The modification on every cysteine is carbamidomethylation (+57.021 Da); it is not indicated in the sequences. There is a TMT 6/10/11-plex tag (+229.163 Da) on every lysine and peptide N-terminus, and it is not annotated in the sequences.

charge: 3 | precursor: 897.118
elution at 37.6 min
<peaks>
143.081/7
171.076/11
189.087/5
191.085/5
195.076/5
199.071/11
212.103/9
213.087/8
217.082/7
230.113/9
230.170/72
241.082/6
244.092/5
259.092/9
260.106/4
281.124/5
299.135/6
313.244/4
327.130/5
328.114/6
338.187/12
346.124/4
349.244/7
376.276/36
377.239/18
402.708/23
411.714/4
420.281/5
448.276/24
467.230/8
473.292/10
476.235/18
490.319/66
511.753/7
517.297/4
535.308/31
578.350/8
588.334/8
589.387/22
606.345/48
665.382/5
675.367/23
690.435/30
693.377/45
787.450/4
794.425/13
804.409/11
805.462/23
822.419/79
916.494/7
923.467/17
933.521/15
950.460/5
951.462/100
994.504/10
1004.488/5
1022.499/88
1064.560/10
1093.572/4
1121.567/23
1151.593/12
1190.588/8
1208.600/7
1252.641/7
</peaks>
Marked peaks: {"y1": 376.28, "y2": 490.32, "y3": 589.39, "y4": 690.44, "y5": 805.46, "y6": 933.52, "y7": 1064.56, "y8": 1151.59, "y9": 1252.64, "b1": 377.24, "b2": 448.28, "b3": 535.31, "b4": 606.35, "b5": 693.38, "b6": 822.42, "b7": 951.46, "b8": 1022.50, "b9": 1121.57, "b10": 1208.60, "y2-NH3": 473.29, "y5-H2O": 787.45, "y6-NH3": 916.49, "b3-H2O": 517.30, "b4-H2O": 588.33, "b5-H2O": 675.37, "b6-H2O": 804.41, "b8-H2O": 1004.49, "b10-H2O": 1190.59, "a1": 349.24, "a2": 420.28, "a4": 578.35, "a5": 665.38, "a6": 794.43, "a7": 923.47, "a8": 994.50, "a9": 1093.57, "ST-H2O internal": 171.08, "ST internal": 189.09, "SE-H2O internal": 199.07, "TQ-H2O internal": 212.10, "SE internal": 217.08, "TQ internal": 230.11, "EE-H2O internal": 241.08, "QD internal": 244.09, "EE internal": 259.09, "MQ internal": 260.11, "SEE-H2O internal": 328.11, "SEE internal": 346.12, "intact tag": 230.17}
Best match: FASASEEAVSTQTSMQDTVNK - confident
Bonds covered: 19 of 20
Measured neutral mass: 2688.332 Da
Order not fixed by the main ion series: T11-Q12

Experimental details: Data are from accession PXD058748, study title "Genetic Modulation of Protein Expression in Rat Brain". The specimen is from Rattus norvegicus. Sample details: material: whole brain. Digestion: trypsin. Note that the data were acquired on Orbitrap Fusion with HCD fragmentation.